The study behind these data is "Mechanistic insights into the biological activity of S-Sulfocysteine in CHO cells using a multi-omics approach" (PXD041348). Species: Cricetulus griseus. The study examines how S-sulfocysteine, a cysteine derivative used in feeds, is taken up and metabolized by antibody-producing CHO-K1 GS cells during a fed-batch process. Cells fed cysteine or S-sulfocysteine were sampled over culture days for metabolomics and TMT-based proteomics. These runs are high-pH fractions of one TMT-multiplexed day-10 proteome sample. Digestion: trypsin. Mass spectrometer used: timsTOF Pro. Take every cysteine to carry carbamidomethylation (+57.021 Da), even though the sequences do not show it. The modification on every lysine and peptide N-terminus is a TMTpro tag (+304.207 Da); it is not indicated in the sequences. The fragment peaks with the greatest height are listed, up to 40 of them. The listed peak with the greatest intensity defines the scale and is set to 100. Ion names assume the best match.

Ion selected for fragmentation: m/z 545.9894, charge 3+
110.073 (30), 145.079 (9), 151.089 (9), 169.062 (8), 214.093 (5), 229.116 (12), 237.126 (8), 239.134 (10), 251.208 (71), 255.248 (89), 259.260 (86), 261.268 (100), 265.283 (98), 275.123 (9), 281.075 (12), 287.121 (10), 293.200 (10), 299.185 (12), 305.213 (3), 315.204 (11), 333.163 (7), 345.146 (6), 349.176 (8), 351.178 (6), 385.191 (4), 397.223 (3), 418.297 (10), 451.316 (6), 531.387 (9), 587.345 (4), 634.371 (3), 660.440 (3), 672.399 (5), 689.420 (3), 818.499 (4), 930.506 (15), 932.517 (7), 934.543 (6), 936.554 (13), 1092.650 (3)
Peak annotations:
451.316 → y1+ +K
689.420 → y3+ +TH
418.297 → b1+ +I
531.387 → b2+ +L
818.499 → b5+ +EGT
672.399 → y3-NH3+
110.073 → H immonium
305.213 → tag ion
Interpretation: ILEGTETHK
Confidence: strong
Not ruled out: nothing close
PTMs: only the fixed ones | Elemental formula: C60[13C]14H124N14[15N]4O22 | Mass error: -1.5 ppm | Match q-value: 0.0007 | Protein: 28S ribosomal protein S22, mitochondrial (Mrps22, G3GSW2) | Protein's organism: Cricetulus griseus | Residues the ladder does not order: E3-T5, T7-H8